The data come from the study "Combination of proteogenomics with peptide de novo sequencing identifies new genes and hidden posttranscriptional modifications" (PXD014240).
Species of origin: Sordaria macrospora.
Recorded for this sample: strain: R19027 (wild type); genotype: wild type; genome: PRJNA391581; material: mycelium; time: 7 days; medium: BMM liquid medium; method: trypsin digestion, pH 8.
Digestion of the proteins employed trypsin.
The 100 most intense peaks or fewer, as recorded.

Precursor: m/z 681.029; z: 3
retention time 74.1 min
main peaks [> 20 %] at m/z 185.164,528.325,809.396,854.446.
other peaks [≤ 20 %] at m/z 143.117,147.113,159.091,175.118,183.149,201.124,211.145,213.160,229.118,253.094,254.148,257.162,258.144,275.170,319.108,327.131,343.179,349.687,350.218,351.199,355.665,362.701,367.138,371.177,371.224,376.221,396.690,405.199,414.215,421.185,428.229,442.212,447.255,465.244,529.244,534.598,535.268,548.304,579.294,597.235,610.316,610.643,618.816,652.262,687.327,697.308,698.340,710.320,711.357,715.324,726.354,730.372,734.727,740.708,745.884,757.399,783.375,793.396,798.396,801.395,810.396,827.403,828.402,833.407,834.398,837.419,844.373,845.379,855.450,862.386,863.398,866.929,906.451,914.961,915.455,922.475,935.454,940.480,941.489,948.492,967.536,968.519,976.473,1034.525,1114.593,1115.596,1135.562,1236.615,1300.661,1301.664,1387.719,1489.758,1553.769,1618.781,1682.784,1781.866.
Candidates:
1) VIPLC[+57.0215]ASWFLPNDPQKR 0.99
Calculated mass: 2040.0615 Da | Share of listed intensity explained: 50% | Backbone bonds with an ion: 10 of 16 | From protein: Rhodanese domain-containing protein (SMACR_07393, A0A8S8ZGU9) | Stretches of unproven order: V1-I2, P3-L4, C5-A6, N12-D13, P14-K16
Peak labels:
- y7, 854.446
- y4, 528.325
- a2, 185.164
- y13, 1618.781
- internal-IP-CO, 183.149
- y9, 1114.593
- y8, 967.536
- internal-PLC[+57.0215], 371.177
- internal-PLC[+57.0215]ASW, 715.324
- y7 iso1, 855.450
- internal-PLC[+57.0215]A, 442.212
- internal-IP, 211.145
- b2, 213.160
- y10, 1300.661
- internal-PLC[+57.0215]AS, 529.244
- y1, 175.118
- y9 iso1, 1115.596
- y6, 757.399
- internal-PND, 327.131
- y11, 1387.719
- y7-NH3, 837.419
- y15(2+), 914.961
- y15-NH3(2+), 906.451
- y10 iso1, 1301.664
- internal-SWF, 421.185
- immonium W, 159.091
- internal-QK, 257.162
- internal-C[+57.0215]AS, 319.108
Apparently also in the isolation window: VIHDNFTIVEGLM[+15.9949]TTVHSYTATQK (4+, m/z 681.09): y1 147.113, y2 275.170, b3 350.218, y3 376.221, y4 447.255, b4 465.244, y5 548.304, b6 726.354, y7 798.396, b7 827.403, y8 935.454, y9 1034.525, y11 1236.615, y14 1553.769, y16 1781.866